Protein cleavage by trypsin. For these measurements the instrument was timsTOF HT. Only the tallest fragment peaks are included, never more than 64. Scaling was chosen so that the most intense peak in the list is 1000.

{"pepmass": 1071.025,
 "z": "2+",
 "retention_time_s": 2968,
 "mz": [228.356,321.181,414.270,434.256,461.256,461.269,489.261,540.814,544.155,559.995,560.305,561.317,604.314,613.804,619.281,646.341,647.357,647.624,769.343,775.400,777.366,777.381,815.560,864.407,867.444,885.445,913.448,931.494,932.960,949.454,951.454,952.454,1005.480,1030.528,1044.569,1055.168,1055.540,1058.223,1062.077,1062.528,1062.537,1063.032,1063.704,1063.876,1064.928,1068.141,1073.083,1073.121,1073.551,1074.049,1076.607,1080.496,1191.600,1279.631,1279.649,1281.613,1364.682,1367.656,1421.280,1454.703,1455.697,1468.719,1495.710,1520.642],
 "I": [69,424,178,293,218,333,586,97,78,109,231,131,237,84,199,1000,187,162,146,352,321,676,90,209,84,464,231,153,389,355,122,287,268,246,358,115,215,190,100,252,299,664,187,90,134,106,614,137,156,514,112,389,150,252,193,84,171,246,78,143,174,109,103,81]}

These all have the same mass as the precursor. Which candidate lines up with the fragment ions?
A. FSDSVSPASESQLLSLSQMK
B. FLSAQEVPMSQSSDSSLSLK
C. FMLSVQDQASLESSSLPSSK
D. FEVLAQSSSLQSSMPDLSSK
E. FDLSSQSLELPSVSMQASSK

FEVLAQSSSLQSSMPDLSSK (D). Matched b and y fragment ions: 0 for A, 1 for B, 2 for C, 15 for D and 1 for E.

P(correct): 99%
Peak labels:
321.181 y3
434.256 y4
489.261 b4
560.305 b5
646.341 y6
775.400 b7
777.381 y7
864.407 y8
932.960 y18++
949.454 b9
951.454 y9
1062.528 p-NH3++
1062.537 b10
1279.631 y12
1364.682 b13
1495.710 b14